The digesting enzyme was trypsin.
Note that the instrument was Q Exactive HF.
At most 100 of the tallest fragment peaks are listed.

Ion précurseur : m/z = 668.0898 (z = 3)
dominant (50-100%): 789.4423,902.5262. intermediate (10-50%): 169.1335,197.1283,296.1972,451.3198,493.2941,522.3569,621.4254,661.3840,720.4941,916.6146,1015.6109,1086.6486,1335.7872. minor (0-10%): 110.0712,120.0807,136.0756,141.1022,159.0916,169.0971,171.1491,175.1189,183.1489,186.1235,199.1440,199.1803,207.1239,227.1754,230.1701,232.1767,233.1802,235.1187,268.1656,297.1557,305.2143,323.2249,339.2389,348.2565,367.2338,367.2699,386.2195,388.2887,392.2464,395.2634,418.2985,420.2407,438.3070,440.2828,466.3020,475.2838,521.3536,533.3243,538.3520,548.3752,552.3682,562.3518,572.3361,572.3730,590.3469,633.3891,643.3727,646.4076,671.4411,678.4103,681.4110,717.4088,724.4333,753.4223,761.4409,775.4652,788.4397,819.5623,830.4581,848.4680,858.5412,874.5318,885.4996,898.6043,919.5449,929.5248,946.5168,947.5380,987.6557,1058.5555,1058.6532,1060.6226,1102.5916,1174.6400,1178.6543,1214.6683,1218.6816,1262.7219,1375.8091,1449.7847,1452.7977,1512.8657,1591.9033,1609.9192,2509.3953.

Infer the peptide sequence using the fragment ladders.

The 3+ precursor at m/z 668.0898 corresponds to a neutral mass of 2001.248 Da.

For the y series, read from the C-terminus and start from water plus a proton (19.018):
y1 451.3198: +432.3020 = K(+304.21)
y2 522.3569: +71.0371 = A
y3 621.4254: +99.0685 = V
y4 720.4941: +99.0687 = V
y5 819.5623: +99.0682 = V
y6 916.6146: +97.0523 = P
y7 987.6557: +71.0411 = A
Taking the last y ion from MH+ leaves 1014.60 = a gap (residues unknown)

b series read N-terminus first; origin at a proton (1.007):
b1 392.2464: +391.2391 = S with the terminal +304.21
b2 493.2941: +101.0477 = T
b3 590.3469: +97.0528 = P
b4 661.3840: +71.0371 = A
b5 789.4423: +128.0583 = Q
b6 902.5262: +113.0839 = L/I
b7 1015.6109: +113.0847 = L/I
b8 1086.6486: +71.0377 = A

The peptide matched here is (tmtpro)-STPAQLIAPVVVAK(tmtpro); its mass is calculated as 2001.248 Da. The mass differences alone cannot distinguish L from I.

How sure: very high, 99%
Interpreted peaks: int(PA-CO) 141.1022, int(PA) 169.0971, int(PV-CO) 169.1335, int(VV-CO) 171.1491, int(PV) 197.1283, int(VV) 199.1440, int(LI-CO) 199.1803, int(LI) 227.1754, int(APV) 268.1656, int(PVV) 296.1972, int(PAQ) 297.1557, whole tag 305.2143, int(APVV) 367.2338, b1 392.2464, int(LIAP) 395.2634, y1 451.3198, int(PVVVA) 466.3020, b2-H2O 475.2838, b2 493.2941, y2 522.3569, a3 562.3518, b3-H2O 572.3361, b3 590.3469, y3 621.4254, a4 633.3891, b4-H2O 643.3727, b4 661.3840, y10^2+ 671.4411, y4 720.4941, b5 789.4423, y5 819.5623, a6 874.5318, b6-NH3 885.4996, b6 902.5262, y6 916.6146, y7 987.6557, b7 1015.6109, a8 1058.6532, b8 1086.6486